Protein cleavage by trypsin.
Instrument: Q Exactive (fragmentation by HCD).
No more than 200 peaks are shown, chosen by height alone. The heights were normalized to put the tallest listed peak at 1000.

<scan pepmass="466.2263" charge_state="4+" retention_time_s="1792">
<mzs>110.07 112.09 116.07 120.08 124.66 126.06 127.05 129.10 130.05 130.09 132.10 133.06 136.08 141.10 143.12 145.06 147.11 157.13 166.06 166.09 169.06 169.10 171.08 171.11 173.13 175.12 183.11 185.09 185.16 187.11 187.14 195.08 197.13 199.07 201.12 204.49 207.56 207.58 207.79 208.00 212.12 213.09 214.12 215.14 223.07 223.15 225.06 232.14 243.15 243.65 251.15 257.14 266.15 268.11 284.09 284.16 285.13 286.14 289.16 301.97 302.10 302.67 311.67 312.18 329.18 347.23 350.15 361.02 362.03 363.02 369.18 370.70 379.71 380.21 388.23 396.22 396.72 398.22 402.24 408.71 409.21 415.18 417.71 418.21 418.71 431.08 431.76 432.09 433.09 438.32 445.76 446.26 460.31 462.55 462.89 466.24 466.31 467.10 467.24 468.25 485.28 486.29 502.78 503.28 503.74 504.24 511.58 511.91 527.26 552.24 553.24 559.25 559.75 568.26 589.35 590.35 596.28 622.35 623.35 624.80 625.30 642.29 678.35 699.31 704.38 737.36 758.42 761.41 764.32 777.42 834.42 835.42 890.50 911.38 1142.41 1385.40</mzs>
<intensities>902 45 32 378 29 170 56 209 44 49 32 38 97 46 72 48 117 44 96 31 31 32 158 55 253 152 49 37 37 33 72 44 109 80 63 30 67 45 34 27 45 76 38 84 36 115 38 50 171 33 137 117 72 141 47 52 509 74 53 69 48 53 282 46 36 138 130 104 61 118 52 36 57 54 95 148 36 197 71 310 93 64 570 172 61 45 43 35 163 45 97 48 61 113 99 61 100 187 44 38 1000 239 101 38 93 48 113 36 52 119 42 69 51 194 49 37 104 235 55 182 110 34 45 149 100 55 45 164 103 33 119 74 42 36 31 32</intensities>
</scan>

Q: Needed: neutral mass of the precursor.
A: It is 1860.876 Da, since (m/z − 1.00728) × 4 gives that value.

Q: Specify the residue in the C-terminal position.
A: Arginine (R)

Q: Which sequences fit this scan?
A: ESIFHIEGDPDHPVNR 99%

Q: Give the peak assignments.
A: Imm-H at 110.07 | Imm-R-NH3 at 112.09 | Imm-F at 120.08 | int(SI-CO) at 173.13 | y1 at 175.12 | int(SI-H2O) at 183.11 | int(DP-CO) at 185.09 | int(PV) at 197.13 | b2-H2O at 199.07 | int(SI) at 201.12 | int(DP) at 213.09 | int(VN) at 214.12 | int(HI-CO) at 223.15 | y4++ at 243.15 | int(HI) at 251.15 | int(FH-CO) at 257.14 | int(EGD-H2O) at 284.09 | int(FH) at 285.13 | int(FH) M+1 at 286.14 | y2 at 289.16 | int(EGD) at 302.10 | y5++ at 311.67 | y5++ M+1 at 312.18 | int(PDH) at 350.15 | y6++ at 369.18 | y3 at 388.23 | int(IFH) at 398.22 | y7-H2O++ at 408.71 | y7-H2O++ M+1 at 409.21 | int(IEGD) at 415.18 | y7++ at 417.71 | y7++ M+1 at 418.21 | y7++ M+2 at 418.71 | y12+++ at 462.55 | y12+++ M+1 at 462.89 | y4-NH3 at 468.25 | y4 at 485.28 | y4 M+1 at 486.29 | y9++ at 503.74 | y9++ M+1 at 504.24 | y13+++ at 511.58 | y13+++ M+1 at 511.91 | int(FHIE) at 527.26 | y10-H2O++ at 559.25 | y10-H2O++ M+1 at 559.75 | y10++ at 568.26 | b5-H2O at 596.28 | y5 at 622.35 | y5 M+1 at 623.35 | y11++ at 624.80 | y11++ M+1 at 625.30 | y6 at 737.36 | y7 at 834.42 | y7 M+1 at 835.42

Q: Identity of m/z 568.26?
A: Assignment for m/z 568.26: y10++, i.e. the last 10 residues (EGDPDHPVNR), charge 2+.